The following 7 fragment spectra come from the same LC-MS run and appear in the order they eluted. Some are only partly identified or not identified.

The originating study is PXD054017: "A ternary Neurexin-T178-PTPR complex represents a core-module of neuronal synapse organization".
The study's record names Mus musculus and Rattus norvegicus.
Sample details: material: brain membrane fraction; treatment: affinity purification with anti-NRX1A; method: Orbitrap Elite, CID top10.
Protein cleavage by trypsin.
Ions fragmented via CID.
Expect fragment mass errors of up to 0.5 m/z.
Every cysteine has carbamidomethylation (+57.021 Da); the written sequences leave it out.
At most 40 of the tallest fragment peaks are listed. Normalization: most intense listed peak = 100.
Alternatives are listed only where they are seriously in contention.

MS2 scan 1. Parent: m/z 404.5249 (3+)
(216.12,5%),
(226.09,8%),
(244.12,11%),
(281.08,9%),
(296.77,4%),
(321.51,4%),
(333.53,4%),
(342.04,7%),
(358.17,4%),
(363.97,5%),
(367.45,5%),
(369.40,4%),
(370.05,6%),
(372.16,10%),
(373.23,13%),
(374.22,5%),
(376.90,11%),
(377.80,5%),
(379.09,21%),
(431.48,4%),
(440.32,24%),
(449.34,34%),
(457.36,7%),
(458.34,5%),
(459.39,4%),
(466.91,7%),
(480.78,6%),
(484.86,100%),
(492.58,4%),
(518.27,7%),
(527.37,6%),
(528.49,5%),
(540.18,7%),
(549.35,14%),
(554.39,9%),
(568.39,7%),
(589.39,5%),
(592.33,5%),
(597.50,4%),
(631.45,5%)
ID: unknown
Observed mass: 1210.553 Da

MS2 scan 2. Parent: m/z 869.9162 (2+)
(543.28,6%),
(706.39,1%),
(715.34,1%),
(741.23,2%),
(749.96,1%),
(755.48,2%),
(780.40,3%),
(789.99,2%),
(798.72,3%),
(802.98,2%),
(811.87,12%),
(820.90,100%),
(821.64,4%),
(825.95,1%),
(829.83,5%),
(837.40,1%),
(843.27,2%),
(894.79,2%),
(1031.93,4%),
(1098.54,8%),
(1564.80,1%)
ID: no peptide assigned
Observed mass: 1737.818 Da

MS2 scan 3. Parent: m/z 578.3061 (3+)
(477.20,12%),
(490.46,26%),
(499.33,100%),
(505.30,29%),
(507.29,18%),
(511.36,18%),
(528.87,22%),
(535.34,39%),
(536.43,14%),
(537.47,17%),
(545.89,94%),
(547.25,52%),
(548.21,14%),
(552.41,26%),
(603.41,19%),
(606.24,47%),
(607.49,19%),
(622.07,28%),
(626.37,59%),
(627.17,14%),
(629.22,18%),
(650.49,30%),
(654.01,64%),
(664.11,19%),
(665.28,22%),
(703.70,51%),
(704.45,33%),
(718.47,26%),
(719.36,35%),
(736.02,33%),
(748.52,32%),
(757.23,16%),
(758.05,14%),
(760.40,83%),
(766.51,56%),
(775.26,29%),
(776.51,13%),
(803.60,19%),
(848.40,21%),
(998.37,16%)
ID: no peptide assigned
Observed mass: 1731.896 Da

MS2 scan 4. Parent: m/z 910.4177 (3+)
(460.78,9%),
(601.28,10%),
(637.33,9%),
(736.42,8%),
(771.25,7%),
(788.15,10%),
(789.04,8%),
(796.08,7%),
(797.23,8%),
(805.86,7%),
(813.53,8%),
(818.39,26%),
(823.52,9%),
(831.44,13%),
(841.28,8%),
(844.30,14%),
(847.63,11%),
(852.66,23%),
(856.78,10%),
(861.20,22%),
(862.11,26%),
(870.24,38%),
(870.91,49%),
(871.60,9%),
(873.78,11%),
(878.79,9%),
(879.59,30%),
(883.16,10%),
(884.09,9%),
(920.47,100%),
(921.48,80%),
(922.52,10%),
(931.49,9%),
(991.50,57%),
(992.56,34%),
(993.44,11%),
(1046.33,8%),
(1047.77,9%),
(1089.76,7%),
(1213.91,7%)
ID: KNASSISQDSWEQNYAPGEGFQSAK
Certainty: 0.90
From protein: Partitioning defective 3 homolog (Pard3, Q99NH2)
Protein's organism: Mus musculus
Observed mass: 2728.231 Da
Residues whose order the peaks leave open: K1-I6, S7-D9, W11-Y15, G18-E19, G20-K25
Labelled peaks: 637.33 is y6; 823.52 is y8; 920.47 is y9; 460.78 is y9^2+; 991.50 is y10; 856.78 is y15^2+; 601.28 is b6; 931.49 is b9; 870.24 is b15^2+; 847.63 is y15-H2O^2+; 992.56 is y10 iso1

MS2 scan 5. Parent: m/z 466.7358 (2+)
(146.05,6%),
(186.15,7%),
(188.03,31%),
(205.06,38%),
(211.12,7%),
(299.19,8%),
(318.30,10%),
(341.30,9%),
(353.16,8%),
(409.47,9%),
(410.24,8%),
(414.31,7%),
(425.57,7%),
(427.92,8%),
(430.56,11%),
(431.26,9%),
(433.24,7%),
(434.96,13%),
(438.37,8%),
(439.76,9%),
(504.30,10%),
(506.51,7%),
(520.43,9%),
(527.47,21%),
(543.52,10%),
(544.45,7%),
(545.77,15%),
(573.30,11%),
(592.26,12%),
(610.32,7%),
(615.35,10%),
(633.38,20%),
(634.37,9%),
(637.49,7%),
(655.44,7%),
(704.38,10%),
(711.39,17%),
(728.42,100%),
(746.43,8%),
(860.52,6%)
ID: no reliable match
Observed mass: 931.457 Da

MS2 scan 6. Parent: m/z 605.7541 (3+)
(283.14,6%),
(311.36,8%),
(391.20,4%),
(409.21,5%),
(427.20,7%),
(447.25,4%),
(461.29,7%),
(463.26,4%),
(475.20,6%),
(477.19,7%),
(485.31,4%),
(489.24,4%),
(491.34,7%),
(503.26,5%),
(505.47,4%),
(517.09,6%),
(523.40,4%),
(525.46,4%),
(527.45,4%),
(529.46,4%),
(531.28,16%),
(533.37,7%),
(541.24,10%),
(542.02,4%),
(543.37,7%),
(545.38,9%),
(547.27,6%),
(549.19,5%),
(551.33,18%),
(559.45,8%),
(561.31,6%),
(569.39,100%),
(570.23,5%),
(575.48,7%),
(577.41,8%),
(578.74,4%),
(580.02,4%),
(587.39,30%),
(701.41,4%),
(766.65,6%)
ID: no peptide assigned
Observed mass: 1814.240 Da

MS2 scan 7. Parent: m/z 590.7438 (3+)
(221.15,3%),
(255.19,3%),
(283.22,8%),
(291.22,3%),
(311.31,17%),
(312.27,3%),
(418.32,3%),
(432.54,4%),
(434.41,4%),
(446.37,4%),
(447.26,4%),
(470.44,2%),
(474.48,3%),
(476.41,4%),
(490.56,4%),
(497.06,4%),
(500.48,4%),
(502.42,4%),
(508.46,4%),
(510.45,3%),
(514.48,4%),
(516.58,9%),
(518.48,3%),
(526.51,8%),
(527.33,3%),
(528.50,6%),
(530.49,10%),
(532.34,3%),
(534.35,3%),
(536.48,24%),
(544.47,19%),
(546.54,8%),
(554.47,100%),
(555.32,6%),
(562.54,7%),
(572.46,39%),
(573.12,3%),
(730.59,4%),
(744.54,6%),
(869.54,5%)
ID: none found
Observed mass: 1769.210 Da